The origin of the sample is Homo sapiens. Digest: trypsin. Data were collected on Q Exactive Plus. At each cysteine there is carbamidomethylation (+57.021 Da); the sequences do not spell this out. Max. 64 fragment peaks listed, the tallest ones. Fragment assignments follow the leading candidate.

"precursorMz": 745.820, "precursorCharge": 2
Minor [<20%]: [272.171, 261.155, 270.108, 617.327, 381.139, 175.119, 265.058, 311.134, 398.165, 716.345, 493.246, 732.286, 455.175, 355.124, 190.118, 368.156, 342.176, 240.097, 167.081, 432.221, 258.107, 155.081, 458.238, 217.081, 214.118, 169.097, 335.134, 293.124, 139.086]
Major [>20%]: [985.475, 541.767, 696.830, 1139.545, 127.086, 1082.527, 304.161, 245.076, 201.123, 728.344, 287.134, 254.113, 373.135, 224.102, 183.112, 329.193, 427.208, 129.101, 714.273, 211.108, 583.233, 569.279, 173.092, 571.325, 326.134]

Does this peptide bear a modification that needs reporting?
Yes. To report: phosphorylation on S1.

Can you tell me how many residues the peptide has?
The peptide has 14 residues.

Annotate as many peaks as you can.
175.119 y1+ +R
272.171 y2+ +P
329.193 y3+ +G
458.238 y4+ +E
571.325 y5+ +L
985.475 y9+
493.246 y9++
1082.527 y10+ +P
541.767 y10++
1139.545 y11+ +G
265.058 b2+ +S(+79.97)P
167.081 b2-H3PO4+
254.113 b3-H3PO4+
311.134 b4-H3PO4+
696.830 precursor-H3PO4++
127.086 internal-GP-CO
155.081 internal-GP
169.097 internal-PA

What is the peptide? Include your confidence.
S(+79.97)PSGPPAMDLEGPR, firm, 99%